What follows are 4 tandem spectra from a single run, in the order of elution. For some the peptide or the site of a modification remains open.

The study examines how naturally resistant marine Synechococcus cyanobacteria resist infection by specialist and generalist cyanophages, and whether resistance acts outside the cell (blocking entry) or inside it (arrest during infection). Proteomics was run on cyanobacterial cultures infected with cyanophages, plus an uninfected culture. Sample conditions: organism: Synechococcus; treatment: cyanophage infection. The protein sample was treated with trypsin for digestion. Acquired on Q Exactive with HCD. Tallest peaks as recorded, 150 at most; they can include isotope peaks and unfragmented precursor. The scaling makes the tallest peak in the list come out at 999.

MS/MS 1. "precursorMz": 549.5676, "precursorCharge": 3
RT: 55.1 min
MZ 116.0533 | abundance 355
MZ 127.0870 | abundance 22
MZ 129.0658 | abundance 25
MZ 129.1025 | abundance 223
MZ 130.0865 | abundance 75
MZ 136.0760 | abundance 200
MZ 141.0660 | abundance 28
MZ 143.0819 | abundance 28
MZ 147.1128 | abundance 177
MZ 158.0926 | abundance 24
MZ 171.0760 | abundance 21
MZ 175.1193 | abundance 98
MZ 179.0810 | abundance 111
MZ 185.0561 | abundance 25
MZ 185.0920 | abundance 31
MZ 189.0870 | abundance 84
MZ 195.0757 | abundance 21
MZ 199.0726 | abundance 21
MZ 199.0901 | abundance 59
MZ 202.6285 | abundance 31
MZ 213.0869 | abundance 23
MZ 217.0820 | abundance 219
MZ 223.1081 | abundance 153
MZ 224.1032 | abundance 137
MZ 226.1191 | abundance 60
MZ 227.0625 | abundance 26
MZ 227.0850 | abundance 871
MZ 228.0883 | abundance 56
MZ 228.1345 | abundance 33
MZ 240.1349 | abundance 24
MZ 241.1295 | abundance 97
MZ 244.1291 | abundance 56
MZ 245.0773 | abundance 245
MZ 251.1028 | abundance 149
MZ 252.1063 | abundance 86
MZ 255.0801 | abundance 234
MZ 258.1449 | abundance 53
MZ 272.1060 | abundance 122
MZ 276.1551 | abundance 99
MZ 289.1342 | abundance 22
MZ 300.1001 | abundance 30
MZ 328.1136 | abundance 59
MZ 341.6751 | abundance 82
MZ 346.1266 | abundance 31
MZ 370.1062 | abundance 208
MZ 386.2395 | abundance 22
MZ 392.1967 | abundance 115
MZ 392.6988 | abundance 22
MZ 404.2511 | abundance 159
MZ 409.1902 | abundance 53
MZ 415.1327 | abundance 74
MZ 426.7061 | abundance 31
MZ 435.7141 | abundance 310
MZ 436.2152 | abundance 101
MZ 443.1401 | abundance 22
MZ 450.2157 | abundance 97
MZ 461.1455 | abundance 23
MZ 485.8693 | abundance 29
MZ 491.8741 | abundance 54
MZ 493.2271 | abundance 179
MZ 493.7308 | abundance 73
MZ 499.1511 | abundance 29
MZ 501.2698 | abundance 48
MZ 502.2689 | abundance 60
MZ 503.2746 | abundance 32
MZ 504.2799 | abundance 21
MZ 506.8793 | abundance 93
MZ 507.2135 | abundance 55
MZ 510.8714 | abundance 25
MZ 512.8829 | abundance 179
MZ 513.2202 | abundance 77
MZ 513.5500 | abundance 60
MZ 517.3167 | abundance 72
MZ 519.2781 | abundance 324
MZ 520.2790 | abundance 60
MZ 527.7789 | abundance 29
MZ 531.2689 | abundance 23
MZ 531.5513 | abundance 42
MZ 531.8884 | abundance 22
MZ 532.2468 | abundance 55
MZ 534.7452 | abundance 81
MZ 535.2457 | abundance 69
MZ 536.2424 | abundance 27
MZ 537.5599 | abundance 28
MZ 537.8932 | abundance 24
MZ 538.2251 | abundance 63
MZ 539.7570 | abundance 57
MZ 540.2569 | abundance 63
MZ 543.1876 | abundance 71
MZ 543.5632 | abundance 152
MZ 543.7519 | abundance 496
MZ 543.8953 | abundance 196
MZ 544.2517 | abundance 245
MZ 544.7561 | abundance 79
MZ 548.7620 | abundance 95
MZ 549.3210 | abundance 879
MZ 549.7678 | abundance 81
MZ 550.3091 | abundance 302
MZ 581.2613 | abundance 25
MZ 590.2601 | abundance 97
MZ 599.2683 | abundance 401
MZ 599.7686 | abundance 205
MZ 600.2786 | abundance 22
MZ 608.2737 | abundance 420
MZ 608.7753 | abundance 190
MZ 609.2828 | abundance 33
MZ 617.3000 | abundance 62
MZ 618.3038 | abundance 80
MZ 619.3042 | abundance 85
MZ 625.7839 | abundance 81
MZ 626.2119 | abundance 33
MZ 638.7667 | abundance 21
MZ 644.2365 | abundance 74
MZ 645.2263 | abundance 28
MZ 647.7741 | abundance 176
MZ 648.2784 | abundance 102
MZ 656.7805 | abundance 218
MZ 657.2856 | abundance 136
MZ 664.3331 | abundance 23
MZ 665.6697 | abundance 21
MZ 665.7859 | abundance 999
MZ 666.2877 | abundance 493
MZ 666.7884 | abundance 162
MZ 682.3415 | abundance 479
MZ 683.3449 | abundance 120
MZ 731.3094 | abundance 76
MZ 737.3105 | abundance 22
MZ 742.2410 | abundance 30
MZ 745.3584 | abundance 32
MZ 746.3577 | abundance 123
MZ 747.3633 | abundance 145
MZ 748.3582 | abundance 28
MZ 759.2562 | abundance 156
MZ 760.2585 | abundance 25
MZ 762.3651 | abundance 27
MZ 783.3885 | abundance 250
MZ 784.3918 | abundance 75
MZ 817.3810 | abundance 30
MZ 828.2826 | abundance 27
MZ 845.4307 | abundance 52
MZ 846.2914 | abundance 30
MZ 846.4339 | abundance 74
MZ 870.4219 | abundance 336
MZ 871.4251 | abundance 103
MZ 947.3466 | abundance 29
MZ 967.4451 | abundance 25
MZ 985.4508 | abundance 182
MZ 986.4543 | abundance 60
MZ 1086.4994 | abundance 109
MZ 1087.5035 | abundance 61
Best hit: (cam)-QMDETDSTYDKEK
ID confidence: 0.75
Alternative assignments: QM(cam)DETDSTYDKEK (confidence 0.05)
The doubt is over which residue is modified.
Labelled peaks (first sequence): y11++ 665.7859 | y9++ 543.7519 | y11++ isotope 666.2877 | y5 682.3415 | y10++ 608.2737 | y10-H2O++ 599.2683 | y7 870.4219 | y4 519.2781 | y7++ 435.7141 | y6 783.3885 | y9++ isotope 544.2517 | DE internal 245.0773 | y1-H2O 129.1025 | TD internal 217.0820 | y11-H2O++ 656.7805 | y10-H2O++ isotope 599.7686 | Y immonium 136.0760 | precursor-NH3+++ 543.8953 | y10++ isotope 608.7753 | y8 985.4508 | y8++ 493.2271 | y1 147.1128 | y11++ 2nd isotope 666.7884 | y3 404.2511 | b6-H2O 759.2562 | precursor-H2O+++ 543.5632 | y11-H2O++ isotope 657.2856 | y5 isotope 683.3449 | y6++ 392.1967 | y9 1086.4994 | y7 isotope 871.4251 | y7++ isotope 436.2152 | y2 276.1551 | ST internal 189.0870 | y5++ 341.6751 | y9-H2O++ 534.7452 | y9++ 2nd isotope 544.7561 | y12++ 731.3094 | y1-NH3 130.0865 | y6 isotope 784.3918 | b5-H2O 644.2365 | b3-NH3 415.1327 | y8++ isotope 493.7308 | b4-H2O 543.1876 | y9-H2O++ isotope 535.2457 | y9 isotope 1087.5035 | y8 isotope 986.4543 | y4 isotope 520.2790 | DET-H2O internal 328.1136 | DK internal 244.1291 | y2-H2O 258.1449 | y4-H2O 501.2698 | y3++ 202.6285 | y7-H2O++ 426.7061 | DET internal 346.1266 | b7-H2O 846.2914 | b2-NH3 300.1001 | b8-H2O 947.3466 | y8-H2O 967.4451 | b6-H2O isotope 760.2585 | a1 158.0926 | y5-H2O 664.3331 | y6++ isotope 392.6988 | y3-H2O 386.2395 | a2 289.1342 | ST-H2O internal 171.0760 | TD-H2O internal 199.0726

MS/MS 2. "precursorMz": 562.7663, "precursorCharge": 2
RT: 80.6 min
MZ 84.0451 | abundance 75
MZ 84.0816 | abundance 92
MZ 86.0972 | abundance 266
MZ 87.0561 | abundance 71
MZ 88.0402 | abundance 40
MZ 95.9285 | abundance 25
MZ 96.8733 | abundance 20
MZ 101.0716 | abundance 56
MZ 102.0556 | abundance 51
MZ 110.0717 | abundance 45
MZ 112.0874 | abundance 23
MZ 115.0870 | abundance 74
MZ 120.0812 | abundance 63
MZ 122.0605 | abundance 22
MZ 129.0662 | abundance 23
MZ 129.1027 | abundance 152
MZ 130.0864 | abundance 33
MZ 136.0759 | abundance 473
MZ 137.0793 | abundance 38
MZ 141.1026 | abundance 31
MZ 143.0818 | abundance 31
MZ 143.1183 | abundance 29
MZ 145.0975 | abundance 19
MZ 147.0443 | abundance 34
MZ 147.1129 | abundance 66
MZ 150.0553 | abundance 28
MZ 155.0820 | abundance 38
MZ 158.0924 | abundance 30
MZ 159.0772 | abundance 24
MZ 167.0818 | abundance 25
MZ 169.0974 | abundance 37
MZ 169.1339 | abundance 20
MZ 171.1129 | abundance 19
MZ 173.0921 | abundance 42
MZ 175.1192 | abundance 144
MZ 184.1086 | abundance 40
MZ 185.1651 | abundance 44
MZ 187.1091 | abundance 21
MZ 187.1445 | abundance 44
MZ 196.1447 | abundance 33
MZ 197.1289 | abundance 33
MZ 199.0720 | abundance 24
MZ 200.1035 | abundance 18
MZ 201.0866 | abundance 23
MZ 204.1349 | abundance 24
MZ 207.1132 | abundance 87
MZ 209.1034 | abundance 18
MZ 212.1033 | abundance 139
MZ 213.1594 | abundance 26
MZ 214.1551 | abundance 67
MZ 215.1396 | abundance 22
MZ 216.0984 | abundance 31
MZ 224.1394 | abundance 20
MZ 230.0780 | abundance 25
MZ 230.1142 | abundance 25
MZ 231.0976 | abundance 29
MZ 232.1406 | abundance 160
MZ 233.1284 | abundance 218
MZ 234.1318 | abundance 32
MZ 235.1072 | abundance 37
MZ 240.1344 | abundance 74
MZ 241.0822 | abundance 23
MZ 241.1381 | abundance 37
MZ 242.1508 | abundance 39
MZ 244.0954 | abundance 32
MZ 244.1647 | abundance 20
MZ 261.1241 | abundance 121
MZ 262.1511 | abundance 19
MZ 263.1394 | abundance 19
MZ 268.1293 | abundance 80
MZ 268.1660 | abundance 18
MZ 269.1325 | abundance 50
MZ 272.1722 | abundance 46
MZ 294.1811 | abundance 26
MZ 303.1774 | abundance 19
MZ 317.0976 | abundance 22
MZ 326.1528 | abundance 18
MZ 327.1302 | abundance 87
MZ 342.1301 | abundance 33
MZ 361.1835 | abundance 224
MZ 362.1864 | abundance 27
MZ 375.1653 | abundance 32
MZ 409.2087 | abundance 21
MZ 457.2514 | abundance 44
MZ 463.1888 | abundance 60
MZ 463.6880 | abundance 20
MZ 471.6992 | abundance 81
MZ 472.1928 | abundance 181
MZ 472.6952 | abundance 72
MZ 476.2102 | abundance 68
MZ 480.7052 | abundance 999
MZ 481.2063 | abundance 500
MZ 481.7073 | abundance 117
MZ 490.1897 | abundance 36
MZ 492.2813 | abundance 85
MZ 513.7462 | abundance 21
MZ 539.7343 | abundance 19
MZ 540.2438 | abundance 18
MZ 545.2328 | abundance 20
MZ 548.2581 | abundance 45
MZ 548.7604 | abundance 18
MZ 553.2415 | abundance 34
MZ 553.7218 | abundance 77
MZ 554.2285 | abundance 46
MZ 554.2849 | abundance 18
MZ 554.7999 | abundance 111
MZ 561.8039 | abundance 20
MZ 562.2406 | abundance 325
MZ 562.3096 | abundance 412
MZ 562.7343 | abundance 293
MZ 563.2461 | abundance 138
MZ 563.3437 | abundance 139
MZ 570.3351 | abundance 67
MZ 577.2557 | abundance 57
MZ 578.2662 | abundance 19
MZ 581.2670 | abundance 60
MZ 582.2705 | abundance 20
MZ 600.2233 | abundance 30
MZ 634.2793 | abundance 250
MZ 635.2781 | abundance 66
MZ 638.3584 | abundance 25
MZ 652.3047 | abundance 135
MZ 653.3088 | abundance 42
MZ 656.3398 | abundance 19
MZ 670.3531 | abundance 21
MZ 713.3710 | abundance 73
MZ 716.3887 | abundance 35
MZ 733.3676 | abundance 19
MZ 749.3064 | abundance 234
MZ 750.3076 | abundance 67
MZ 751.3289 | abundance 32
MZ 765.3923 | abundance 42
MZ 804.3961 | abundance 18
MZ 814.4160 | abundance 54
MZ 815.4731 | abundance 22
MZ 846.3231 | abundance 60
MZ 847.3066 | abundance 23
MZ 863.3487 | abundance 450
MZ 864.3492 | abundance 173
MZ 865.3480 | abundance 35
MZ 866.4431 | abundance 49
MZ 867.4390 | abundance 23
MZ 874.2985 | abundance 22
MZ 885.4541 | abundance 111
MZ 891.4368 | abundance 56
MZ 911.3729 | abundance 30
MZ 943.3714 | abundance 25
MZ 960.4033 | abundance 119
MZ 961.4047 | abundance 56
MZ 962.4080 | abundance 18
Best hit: EETIAYGE(cam)R
ID confidence: 0.60
Alternative assignments: none close
Labelled peaks: Y immonium 136.0759 | L/I immonium 86.0972 | y2 361.1835 | y1 175.1192 | y5 652.3047 | E-H2O immonium 84.0451 | y4 581.2670 | a1 102.0556 | y7 866.4431 | y6 765.3923 | y5 isotope 653.3088 | Y immonium isotope 137.0793 | b3-H2O 342.1301 | y1-NH3 158.0924 | a2 231.0976 | y2 isotope 362.1864 | R-NH3 immonium 112.0874 | b2-H2O 241.0822 | y7 isotope 867.4390 | y4 isotope 582.2705

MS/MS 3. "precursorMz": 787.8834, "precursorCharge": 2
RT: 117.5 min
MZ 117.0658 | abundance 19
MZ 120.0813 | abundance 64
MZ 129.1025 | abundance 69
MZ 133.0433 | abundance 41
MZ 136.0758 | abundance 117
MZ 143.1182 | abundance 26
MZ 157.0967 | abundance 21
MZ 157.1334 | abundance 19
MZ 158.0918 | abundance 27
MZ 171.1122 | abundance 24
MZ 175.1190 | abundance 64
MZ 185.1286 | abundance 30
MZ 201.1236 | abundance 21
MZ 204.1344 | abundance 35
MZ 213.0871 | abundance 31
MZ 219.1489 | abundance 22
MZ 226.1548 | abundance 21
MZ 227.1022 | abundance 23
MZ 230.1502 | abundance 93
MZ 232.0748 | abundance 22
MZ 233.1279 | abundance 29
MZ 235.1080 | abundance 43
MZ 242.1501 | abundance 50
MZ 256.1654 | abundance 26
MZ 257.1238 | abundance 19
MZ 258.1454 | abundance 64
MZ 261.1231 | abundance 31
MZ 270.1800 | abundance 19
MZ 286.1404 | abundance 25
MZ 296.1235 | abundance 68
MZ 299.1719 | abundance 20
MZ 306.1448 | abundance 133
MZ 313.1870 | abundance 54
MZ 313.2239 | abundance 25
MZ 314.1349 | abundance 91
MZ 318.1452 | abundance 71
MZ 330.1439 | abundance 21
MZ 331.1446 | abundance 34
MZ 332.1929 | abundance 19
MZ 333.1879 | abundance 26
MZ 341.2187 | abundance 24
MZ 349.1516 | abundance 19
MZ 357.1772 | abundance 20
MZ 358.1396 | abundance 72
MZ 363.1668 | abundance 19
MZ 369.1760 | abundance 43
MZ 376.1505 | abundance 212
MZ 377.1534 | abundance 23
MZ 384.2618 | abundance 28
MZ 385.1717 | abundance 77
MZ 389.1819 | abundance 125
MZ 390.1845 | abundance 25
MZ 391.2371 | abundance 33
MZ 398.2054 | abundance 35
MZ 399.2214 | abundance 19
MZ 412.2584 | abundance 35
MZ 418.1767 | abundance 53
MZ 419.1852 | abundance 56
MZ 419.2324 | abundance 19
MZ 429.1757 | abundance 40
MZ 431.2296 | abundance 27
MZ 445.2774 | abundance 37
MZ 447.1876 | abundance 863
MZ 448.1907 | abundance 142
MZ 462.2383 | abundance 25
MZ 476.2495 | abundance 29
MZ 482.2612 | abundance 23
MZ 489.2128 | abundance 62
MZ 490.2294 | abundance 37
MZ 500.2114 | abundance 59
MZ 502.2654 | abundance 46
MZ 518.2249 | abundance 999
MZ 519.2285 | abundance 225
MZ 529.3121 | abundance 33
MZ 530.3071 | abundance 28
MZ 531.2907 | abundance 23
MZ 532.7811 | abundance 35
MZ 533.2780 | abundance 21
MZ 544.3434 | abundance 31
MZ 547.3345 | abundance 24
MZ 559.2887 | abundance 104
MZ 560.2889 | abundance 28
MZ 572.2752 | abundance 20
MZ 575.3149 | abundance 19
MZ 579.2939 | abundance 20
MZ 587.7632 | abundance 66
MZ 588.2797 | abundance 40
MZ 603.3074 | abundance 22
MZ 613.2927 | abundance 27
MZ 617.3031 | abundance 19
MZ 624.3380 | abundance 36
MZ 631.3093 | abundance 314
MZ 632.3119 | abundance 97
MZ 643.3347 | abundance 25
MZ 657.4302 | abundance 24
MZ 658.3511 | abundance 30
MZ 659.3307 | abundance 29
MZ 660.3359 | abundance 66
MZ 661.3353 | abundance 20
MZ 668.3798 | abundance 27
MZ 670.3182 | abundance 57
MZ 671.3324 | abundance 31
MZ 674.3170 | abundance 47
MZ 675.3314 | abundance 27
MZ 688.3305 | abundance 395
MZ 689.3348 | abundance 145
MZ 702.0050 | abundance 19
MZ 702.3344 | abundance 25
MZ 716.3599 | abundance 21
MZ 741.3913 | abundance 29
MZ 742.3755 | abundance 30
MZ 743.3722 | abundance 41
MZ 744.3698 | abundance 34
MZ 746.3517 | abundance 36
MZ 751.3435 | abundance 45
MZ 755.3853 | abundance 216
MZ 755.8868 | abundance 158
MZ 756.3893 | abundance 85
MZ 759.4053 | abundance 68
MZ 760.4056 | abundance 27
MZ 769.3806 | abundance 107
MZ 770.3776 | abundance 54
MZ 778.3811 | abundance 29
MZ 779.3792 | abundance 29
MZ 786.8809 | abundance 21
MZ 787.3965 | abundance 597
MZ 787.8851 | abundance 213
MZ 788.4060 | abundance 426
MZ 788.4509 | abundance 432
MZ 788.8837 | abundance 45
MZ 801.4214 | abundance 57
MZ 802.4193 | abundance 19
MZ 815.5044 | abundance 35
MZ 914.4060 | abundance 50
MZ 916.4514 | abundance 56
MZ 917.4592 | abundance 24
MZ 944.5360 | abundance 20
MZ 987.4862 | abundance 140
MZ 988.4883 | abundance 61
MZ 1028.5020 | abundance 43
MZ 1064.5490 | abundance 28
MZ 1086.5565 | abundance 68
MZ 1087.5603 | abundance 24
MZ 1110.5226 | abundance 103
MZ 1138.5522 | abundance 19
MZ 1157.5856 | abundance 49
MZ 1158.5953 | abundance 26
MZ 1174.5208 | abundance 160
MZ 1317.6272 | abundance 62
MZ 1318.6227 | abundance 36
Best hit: (cam)-SLC(cam)AVADGTNPVTGR
ID confidence: 0.35
Alternative assignments: none close
Labelled peaks: precursor++ 787.8851 | y10 987.4862 | a2 230.1502 | y11 1086.5565 | y1 175.1190 | b2 258.1454 | b4 489.2128 | y13 1317.6272 | y10 isotope 988.4883 | y8 801.4214 | y9 916.4514 | b3 418.1767 | b9-H2O 914.4060 | y12 1157.5856 | C(cam) immonium 133.0433 | b5 588.2797 | y13 isotope 1318.6227 | y5 529.3121 | precursor-NH3++ 779.3792 | a5 560.2889 | y1-NH3 158.0918 | y12 isotope 1158.5953 | y3 333.1879 | y11 isotope 1087.5603 | y9 isotope 917.4592 | y12++ 579.2939 | y8 isotope 802.4193 | a1 117.0658

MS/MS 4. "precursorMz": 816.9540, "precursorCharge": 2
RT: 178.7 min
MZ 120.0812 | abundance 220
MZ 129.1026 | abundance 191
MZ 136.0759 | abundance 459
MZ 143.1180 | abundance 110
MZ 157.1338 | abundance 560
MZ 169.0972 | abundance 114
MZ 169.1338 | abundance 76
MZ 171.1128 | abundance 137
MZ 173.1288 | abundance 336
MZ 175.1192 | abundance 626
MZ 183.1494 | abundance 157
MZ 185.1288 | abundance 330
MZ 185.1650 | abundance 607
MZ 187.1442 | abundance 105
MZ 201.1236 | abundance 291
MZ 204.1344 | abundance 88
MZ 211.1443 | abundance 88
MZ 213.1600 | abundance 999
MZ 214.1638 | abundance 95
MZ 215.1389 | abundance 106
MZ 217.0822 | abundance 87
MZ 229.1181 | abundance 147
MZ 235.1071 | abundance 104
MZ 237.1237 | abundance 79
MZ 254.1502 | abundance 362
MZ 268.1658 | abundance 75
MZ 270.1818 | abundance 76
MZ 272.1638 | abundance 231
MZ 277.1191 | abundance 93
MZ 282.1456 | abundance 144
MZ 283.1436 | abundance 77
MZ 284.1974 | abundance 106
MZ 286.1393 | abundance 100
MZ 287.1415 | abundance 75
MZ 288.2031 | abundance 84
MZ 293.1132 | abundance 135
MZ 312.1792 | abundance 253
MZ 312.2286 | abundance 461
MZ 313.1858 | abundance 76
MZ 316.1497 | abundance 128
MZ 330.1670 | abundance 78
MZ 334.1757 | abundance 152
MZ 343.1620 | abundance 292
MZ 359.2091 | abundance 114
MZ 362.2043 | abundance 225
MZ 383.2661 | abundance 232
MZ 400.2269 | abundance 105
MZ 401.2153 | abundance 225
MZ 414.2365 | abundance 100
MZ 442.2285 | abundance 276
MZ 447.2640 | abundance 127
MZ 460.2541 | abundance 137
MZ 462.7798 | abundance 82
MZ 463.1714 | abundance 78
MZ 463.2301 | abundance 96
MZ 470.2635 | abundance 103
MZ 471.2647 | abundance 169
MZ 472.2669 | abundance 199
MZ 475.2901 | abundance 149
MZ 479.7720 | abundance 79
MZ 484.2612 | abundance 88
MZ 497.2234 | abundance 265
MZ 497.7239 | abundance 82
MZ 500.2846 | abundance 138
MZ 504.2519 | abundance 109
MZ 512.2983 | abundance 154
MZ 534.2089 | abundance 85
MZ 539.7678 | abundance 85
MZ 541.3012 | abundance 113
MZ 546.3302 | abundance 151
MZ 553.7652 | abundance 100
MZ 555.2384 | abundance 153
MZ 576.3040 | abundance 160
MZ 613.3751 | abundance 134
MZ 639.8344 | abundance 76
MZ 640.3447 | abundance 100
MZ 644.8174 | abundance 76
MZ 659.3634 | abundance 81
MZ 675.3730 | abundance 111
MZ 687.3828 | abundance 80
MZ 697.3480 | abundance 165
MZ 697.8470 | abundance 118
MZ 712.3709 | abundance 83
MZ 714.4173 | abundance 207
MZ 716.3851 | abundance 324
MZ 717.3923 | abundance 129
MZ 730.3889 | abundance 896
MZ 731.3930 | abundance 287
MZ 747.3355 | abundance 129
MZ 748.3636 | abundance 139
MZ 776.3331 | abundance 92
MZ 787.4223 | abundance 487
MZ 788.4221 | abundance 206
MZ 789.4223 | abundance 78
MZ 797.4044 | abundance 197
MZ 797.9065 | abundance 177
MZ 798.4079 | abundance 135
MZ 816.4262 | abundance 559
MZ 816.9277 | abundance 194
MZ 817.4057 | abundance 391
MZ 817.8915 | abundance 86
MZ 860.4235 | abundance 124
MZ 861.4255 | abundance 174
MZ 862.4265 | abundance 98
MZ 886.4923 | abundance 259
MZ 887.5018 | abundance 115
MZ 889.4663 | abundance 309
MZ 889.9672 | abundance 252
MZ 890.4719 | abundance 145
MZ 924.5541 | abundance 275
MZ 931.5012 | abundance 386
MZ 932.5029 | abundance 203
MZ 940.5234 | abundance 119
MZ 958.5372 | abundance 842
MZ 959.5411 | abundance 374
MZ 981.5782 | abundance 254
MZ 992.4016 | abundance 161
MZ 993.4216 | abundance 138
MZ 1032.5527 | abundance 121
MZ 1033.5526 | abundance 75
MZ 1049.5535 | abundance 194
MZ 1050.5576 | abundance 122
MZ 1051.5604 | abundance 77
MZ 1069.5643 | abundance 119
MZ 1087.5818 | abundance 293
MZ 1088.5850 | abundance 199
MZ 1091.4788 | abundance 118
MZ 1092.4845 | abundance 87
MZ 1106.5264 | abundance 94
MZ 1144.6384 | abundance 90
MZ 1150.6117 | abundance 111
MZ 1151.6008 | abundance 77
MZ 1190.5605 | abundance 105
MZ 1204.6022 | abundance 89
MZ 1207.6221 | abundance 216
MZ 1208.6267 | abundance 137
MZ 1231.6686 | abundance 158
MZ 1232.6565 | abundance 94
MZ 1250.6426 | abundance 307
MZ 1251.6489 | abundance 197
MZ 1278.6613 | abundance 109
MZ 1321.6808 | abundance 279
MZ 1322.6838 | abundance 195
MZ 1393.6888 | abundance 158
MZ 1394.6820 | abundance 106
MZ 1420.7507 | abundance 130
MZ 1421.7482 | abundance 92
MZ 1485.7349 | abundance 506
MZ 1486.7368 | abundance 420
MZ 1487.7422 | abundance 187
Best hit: LVVAYEPIW(ox)AIGTGK
ID confidence: 0.70
Alternative assignments: none close
Labelled peaks: b2 213.1600 | y7-H2O 730.3889 | y9 958.5372 | a2 185.1650 | b3 312.2286 | Y immonium 136.0759 | y9 isotope 959.5411 | y11 1250.6426 | b9 1087.5818 | y7-H2O isotope 731.3930 | y12 1321.6808 | b4 383.2661 | y4 362.2043 | b9 isotope 1088.5850 | y11 isotope 1251.6489 | y12 isotope 1322.6838 | y1-H2O 129.1026 | VAY internal 334.1757 | b5 546.3302 | y5 475.2901 | IW(ox)AI internal 500.2846 | y13 1420.7507 | y9-H2O 940.5234 | b9-H2O 1069.5643 | b6 675.3730 | b2 isotope 214.1638 | y13 isotope 1421.7482 | y2 204.1344 | y9++ 479.7720 | VVA internal 270.1818